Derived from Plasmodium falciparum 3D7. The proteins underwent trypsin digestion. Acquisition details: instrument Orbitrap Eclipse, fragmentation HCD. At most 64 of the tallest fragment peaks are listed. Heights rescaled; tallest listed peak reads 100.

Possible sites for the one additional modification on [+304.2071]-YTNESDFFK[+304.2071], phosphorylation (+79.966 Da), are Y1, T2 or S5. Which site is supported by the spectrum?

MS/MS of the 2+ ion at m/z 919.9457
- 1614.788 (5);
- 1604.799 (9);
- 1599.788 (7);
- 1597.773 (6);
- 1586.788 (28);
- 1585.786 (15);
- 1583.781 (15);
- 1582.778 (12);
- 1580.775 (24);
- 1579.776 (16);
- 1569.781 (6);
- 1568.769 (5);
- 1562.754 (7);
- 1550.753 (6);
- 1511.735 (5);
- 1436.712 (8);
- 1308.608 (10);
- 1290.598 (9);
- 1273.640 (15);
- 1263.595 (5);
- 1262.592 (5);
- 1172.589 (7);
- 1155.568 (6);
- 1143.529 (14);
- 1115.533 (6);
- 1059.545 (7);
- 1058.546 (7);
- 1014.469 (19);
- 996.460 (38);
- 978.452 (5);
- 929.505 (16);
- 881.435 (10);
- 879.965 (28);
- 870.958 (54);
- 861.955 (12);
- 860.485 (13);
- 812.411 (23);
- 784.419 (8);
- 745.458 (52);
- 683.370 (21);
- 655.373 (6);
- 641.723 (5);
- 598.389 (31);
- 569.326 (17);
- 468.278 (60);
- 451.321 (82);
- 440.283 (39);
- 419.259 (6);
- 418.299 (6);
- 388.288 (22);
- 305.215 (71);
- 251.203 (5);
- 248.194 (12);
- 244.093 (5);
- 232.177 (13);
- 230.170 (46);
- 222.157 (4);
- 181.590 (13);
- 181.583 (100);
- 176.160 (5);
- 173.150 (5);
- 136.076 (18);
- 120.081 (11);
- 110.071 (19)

A fit to b2 at 569.326, b3 at 683.370 and b4 at 812.411 is obtained with S5 and not with T2. b1 at 468.278, b3 at 683.370 and b4 at 812.411 can be matched with the modification on S5, but not with it on Y1. Position of the modification: S5. Written out: [+304.2071]-YTNES[+79.9663]DFFK[+304.2071].

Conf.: 99%
Fragment annotation: 120.081 -> Imm-F, 136.076 -> Imm-Y, 244.093 -> int(NE), 305.215 -> tag ion, 440.283 -> a1, 451.321 -> y1, 468.278 -> b1, 569.326 -> b2, 598.389 -> y2, 655.373 -> a3, 683.370 -> b3, 745.458 -> y3, 784.419 -> a4, 812.411 -> b4, 860.485 -> y4, 870.958 -> precursor-H3PO4²⁺, 881.435 -> b5-H3PO4, 929.505 -> y5-H3PO4, 996.460 -> b6-H3PO4, 1058.546 -> y6-H3PO4, 1059.545 -> y6-H3PO4 iso1, 1143.529 -> b7-H3PO4, 1172.589 -> y7-H3PO4, 1273.640 -> y8-H3PO4, 1290.598 -> b8-H3PO4